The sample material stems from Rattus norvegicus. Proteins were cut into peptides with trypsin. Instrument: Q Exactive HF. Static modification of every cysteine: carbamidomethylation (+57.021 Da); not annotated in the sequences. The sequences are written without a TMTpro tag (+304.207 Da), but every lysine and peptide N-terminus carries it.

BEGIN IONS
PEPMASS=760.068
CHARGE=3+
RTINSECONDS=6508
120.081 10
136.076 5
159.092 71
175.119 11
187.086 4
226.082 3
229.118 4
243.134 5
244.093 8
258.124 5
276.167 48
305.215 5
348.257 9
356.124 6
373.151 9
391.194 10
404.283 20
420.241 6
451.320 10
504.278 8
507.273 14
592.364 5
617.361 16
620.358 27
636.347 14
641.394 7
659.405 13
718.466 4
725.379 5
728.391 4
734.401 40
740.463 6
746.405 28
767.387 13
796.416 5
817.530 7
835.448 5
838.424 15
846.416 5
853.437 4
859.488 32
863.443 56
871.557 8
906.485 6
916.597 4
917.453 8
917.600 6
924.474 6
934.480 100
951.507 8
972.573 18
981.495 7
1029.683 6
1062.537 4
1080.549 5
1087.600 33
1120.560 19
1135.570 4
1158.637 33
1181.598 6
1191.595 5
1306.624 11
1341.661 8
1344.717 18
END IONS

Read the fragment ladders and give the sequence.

Converting the precursor at m/z 760.068 (3+) to neutral mass gives 2277.182 Da.

y series, read from the C-terminus, beginning at water plus a proton (19.018):
y1 175.119: +156.101 = R
y2 276.167: +101.048 = T
y3 391.194: +115.027 = D
y4 504.278: +113.084 = L/I
y5 617.361: +113.083 = L/I
y6 746.405: +129.044 = E
y7 859.488: +113.083 = L/I
y8 972.573: +113.085 = L/I
y9 1087.600: +115.027 = D
y10 1158.637: +71.037 = A
y11 1344.717: +186.080 = W
The gap from the last y ion to the whole peptide (MH+) is 933.47, which corresponds to a gap (residues unknown)

From the N-terminus, the b series, with one proton (1.007) as its origin:
b1 420.241: +419.234 = D with the terminal +304.21
b2 507.273: +87.032 = S
b3 620.358: +113.085 = L/I
b4 734.401: +114.043 = N
b5 863.443: +129.042 = E
b6 934.480: +71.037 = A
b7 1120.560: +186.080 = W
b8 1191.595: +71.035 = A
b9 1306.624: +115.029 = D

The peptide comes out as DSLNEAWADLLELLDTR, calculated mass 2277.181 Da. The steps do not tell L from I, so the letters chosen there are not shown by the ladders.

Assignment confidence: secure
Identified fragments: Imm-W (159.092); y1 (175.119); internal NE-H2O (226.082); internal DL (229.118); internal LE (243.134); internal NE (244.093); internal AW (258.124); y2 (276.167); tag ion (305.215); internal WAD (373.151); y3 (391.194); b1 (420.241); y4 (504.278); b2 (507.273); a3 (592.364); y5 (617.361); b3 (620.358); y6-H2O (728.391); b4 (734.401); y6 (746.405); a5 (835.448); b5-NH3 (846.416); y7 (859.488); b5 (863.443); a6 (906.485); b6-NH3 (917.453); b6 (934.480); y8 (972.573); y9 (1087.600); b7 (1120.560); y10 (1158.637); b8 (1191.595); b9 (1306.624); y11 (1344.717)